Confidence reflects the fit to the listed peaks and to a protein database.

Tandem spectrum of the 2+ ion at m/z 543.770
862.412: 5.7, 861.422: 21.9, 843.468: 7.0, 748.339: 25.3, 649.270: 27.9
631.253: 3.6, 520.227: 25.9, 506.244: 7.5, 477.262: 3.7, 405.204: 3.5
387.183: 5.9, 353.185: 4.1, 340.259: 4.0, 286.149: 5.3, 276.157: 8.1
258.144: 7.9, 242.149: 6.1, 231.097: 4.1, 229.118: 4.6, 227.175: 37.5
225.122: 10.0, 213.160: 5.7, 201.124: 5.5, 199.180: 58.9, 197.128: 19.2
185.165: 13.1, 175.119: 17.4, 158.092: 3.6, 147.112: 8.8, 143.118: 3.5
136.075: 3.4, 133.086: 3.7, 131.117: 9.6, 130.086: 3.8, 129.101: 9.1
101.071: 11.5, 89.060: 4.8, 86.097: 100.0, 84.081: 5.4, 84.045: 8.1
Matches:
- [-17.0265]-QLQDLTEEK (confident)
Chemical formula: C46H75N11O19; Calculated mass: 1085.5241 Da; Bonds covered: 5 of 8; Source protein: ERC protein 2 (Erc2, Q6PH08); Position in protein: 512-520; Taxon: Mus musculus
Fragment matches:
a1	84.045
Imm-K-NH3	84.081
Imm-L/I	86.097
Imm-Q	101.071
y1-H2O	129.101
y1-NH3	130.086
y1	147.112
a2	197.128
b2	225.122
y2-H2O	258.144
y2	276.157
b3	353.185
y3-H2O	387.183
y4	506.244
y7	862.412
Probably co-isolated: LIIVEGC[+57.0215]QR/2 at m/z 544.30, with y1 175.119, b2 227.175, b3 340.259, y4 520.227, y5 649.270, y6 748.339, y7 861.422

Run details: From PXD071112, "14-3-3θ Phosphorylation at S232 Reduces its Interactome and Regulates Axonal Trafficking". The sample analysed here came from Mus musculus. Sample conditions: material: cerebral cortex; genotype: Cre control; sex: male; time: 3 months of age; extract: anti-14-3-3θ immunoprecipitation. Protease used: trypsin. Mass spectrometer LTQ Orbitrap Velos, fragmentation HCD.